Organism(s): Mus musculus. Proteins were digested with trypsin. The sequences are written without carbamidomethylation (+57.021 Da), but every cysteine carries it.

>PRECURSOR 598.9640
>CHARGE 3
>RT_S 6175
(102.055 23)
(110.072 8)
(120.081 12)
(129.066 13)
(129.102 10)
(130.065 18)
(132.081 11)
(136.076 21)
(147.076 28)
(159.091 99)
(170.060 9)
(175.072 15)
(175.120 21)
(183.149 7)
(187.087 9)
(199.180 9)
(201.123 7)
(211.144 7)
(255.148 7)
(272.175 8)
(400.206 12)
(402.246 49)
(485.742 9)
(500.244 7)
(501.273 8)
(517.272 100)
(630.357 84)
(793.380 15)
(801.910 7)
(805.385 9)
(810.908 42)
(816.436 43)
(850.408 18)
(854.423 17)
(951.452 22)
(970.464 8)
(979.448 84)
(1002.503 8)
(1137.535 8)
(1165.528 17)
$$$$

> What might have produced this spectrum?
SSGLRYEGEWLDNLR
How sure: confident
Next best: none close

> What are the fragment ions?
y1 175.12, y3 402.25, y4 517.27, y5 630.36, y6 816.44, y8 1002.50, y13²⁺ 810.91, y14²⁺ 854.42, b2 175.07, b5 501.27, b7 793.38, b8 850.41, b9 979.45, b10 1165.53, y4-NH3 500.24, y6-NH3²⁺ 400.21, y13-H2O²⁺ 801.91, a2 147.08, a9 951.45, a10 1137.54, imm E 102.06, imm Y 136.08, imm W 159.09